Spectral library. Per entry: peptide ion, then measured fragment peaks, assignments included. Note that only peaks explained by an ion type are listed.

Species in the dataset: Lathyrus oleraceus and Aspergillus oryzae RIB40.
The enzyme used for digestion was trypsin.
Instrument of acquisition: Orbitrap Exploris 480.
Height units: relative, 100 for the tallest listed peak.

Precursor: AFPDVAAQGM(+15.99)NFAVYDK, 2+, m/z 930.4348
120.081,25%[immonium F] 129.102,9%[y1-H2O] 130.087,6%[y1-NH3] 136.076,6%[immonium Y]
147.113,20%[y1] 185.092,9%[PD-CO internal] 191.118,43%[a2] 213.087,100%[PD internal]
219.113,18%[b2] 262.140,32%[y2] 312.155,85%[PDV internal] 360.153,5%[FPD internal]
383.193,51%[PDVA internal] 425.203,75%[y3] 454.230,33%[PDVAA internal] 502.267,13%[a5]
524.273,25%[y4] 530.262,17%[b5] 573.303,8%[a6] 582.288,19%[PDVAAQ internal]
595.309,22%[y5] 601.298,13%[b6] 672.336,8%[b7] 742.381,10%[y6]
789.380,16%[y15-CH4SO++] 800.391,5%[b8] 812.378,7%[y15-H2O++] 812.876,12%[y15-NH3++]
821.382,50%[y15++] 821.884,57%[y15++ 13C] 856.419,14%[y7] 996.480,27%[y9-CH4SO]
1003.453,8%[y8] 1060.476,58%[y9] 1118.493,9%[b11] 1124.539,14%[y10-CH4SO]
1171.511,17%[y10-NH3] 1188.537,36%[y10] 1195.576,26%[y11-CH4SO] 1259.574,61%[y11]
1266.611,27%[y12-CH4SO] 1330.611,54%[y12] 1429.680,9%[y13] 1544.712,8%[y14]
1577.751,8%[y15-CH4SO] 1641.771,16%[y15]
Conf.: near certain

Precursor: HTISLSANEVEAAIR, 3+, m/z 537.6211
175.120,17%[y1] 239.113,10%[b2] 359.241,13%[y3] 430.284,38%[y4]
439.231,10%[b4] 477.242,12%[b9++] 534.308,8%[b5-H2O] 541.311,11%[y5-H2O]
552.313,14%[b5] 559.319,100%[y5] 621.335,18%[b6-H2O] 639.349,16%[b6]
658.389,47%[y6] 692.377,11%[b7-H2O] 710.384,13%[b7] 787.441,21%[y7]
824.433,19%[b8] 901.473,12%[y8] 953.474,18%[b9]
Conf.: near certain

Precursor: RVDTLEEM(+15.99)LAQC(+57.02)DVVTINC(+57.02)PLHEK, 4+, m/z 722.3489
200.102,15%[AQ internal] 277.086,37%[EM(+15.99) internal] 375.132,23%[C(+57.02)DV internal] 413.214,24%[y3]
422.213,22%[b7++] 495.735,48%[b8++] 552.279,15%[b9++] 585.337,50%[b5]
623.352,29%[y5] 714.377,71%[b6] 783.388,29%[y6] 843.421,68%[b7]
848.404,26%[y14-NH3++] 892.431,41%[y15++] 897.424,75%[y7] 948.971,14%[y16++]
990.467,90%[b8] 1010.500,43%[y8] 1111.557,100%[y9] 1210.632,54%[y10]
Conf.: near certain